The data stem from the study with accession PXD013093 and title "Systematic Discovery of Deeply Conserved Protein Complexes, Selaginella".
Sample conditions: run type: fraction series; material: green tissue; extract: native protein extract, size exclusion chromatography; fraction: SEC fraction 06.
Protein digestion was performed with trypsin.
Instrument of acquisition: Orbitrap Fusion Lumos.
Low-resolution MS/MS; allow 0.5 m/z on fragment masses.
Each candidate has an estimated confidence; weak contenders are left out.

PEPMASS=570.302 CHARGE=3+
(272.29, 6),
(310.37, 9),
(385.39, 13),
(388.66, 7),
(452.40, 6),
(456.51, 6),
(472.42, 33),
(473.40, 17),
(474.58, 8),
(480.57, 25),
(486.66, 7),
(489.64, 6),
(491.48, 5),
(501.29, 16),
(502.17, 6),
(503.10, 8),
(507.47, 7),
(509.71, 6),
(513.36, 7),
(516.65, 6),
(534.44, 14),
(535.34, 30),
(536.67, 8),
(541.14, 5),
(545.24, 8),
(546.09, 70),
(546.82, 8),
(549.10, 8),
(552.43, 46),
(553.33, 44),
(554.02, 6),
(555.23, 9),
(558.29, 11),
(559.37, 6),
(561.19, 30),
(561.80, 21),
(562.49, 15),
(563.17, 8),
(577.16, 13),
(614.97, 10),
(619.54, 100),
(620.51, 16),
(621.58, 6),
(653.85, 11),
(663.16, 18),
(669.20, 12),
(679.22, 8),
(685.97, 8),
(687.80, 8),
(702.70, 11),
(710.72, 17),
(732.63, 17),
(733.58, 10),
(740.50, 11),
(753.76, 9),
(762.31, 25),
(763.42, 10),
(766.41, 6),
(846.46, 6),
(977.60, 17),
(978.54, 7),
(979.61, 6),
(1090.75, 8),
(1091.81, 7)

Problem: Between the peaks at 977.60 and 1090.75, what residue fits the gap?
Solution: For a gap of 113.15, the match is leucine or isoleucine (L/I), with residue mass 113.08.

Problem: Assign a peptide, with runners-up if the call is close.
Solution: GEYNDLATLLFSLPR, very strong, 99%

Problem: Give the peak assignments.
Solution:
y2	272.29
y5(2+)	310.37
y3	385.39
y4	472.42
b9-H2O(2+)	480.57
y9(2+)	509.71
b10(2+)	546.09
y5 or b11(2+)	619.54
b12(2+)	663.16
b13-H2O(2+)	710.72
y6	732.63
y6 13C	733.58
y13(2+)	762.31
b8-H2O	846.46
b9	977.60
b9 13C	978.54
b10	1090.75
b10 13C	1091.81